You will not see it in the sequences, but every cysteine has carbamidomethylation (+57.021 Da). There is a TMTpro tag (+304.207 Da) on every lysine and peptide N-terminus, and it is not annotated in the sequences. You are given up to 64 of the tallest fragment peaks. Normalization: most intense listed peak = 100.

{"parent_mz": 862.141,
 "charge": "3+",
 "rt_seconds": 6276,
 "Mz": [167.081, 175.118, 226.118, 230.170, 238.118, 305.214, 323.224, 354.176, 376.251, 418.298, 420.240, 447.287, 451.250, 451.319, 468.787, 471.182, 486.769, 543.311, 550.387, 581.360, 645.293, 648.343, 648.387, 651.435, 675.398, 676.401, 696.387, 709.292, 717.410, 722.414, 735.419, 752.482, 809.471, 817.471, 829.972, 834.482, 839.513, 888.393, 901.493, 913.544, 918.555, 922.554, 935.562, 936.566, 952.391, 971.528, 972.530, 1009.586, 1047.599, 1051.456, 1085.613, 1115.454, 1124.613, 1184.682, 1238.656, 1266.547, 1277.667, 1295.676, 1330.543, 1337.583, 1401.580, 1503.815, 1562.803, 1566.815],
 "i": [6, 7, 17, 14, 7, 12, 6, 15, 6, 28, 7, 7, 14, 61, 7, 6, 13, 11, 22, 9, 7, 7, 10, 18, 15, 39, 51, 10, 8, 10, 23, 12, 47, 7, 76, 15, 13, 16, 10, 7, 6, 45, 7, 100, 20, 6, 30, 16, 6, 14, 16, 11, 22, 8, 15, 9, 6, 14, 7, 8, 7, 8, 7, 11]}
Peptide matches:
1. IYDILSDNGPQQPSTTVK	0.99
Chemical formula: C102[13C]14H188N24[15N]4O37 | Monoisotopic mass: 2583.4041 Da | Explained intensity: 51% | From protein: Erbin (ERBIN, Q96RT1) | Location: 883-900 | Organism: Homo sapiens | Residues whose order the peaks leave open: P10-Q12
What each peak is:
ion	m/z
y(1)	451.319
y(2)	550.387
y(3)	651.435
y(4)	752.482
y(5)	839.513
y(6)	936.566
y(6)++	468.787
b(1)	418.298
b(2)	581.360
b(3)	696.387
b(4)	809.471
b(5)	922.554
b(6)	1009.586
b(7)	1124.613
b(8)	1238.656
b(9)	1295.676
y(6)-H2O	918.555
y(7)-NH3	1047.599
b(9)-H2O	1277.667
int(PQ)	226.118
int(PQQ)	354.176
whole tag	305.214

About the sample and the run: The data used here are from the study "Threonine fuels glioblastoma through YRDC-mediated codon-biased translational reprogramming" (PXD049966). The specimen is from Homo sapiens. The study asks how threonine and the tRNA t6A-modifying enzyme YRDC support elevated translation in glioblastoma stem cells. Proteomes of patient-derived glioblastoma stem cells grown in control or threonine-altered medium were compared using multiplexed TMTpro labelling. The sample: strain: GSC456; material: glioblastoma stem cells; health: glioblastoma; fraction: 04. For digestion, trypsin was used. Precursors were fragmented using HCD; instrument: Orbitrap Fusion Lumos.